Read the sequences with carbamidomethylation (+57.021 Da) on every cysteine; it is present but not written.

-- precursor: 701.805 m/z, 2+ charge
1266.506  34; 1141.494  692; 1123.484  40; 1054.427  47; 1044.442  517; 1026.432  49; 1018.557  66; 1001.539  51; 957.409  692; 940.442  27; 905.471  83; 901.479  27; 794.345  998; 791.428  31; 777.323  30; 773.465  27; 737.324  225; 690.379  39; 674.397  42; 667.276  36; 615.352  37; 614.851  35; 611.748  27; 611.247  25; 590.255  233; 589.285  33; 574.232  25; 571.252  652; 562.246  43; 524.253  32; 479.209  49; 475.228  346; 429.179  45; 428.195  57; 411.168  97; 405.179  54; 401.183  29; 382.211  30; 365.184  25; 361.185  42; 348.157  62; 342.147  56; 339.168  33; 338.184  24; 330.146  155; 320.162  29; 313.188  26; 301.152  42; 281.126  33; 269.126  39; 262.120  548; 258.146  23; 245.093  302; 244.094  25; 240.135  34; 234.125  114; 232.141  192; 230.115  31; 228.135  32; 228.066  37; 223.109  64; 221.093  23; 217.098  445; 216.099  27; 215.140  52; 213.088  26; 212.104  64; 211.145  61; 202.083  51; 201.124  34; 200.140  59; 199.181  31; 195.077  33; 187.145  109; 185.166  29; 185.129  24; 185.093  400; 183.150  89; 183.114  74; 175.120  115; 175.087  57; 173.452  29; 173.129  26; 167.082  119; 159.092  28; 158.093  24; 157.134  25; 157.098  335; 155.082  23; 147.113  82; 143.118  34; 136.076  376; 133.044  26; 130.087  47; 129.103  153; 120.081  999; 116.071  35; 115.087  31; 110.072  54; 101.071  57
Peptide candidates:
  FNPSYGFDNEGR | 99%
Mods: none
Share of listed intensity explained: 74%
Assigned peaks:
- imm. F, 120.081
- imm. Y, 136.076
- internal-PS-CO, 157.098
- y1-NH3, 158.093
- internal-PS-H2O, 167.082
- y1, 175.120
- internal-PS, 185.093
- internal-NP, 212.104
- internal-NE-CO, 216.099
- internal-YG, 221.093
- y2, 232.141
- a2, 234.125
- internal-NE, 244.094
- b2-NH3, 245.093
- b2, 262.120
- internal-PSY-H2O, 330.146
- b3-NH3, 342.147
- internal-PSY, 348.157
- y3, 361.185
- internal-PSYG, 405.179
- b4-H2O, 428.195
- b4-NH3, 429.179
- y4, 475.228
- y8^2+, 479.209
- y10-H2O^2+, 562.246
- y10^2+, 571.252
- y5, 590.255
- internal-PSYGFD, 667.276
- y6, 737.324
- y7-NH3, 777.323
- y7, 794.345
- y8, 957.409
- y9-H2O, 1026.432
- y9, 1044.442
- y10-H2O, 1123.484
- y10, 1141.494

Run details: Sample details: organism: mouse cecal microbiota; treatment: 100% U-13C glucose labelling; medium: deoxygenated M9 medium with 0.3 g/L sodium thioglycolate; setting: anaerobic incubation. enzyme=trypsin. Spectra were acquired by HCD fragmentation; the instrument was Orbitrap Fusion Lumos.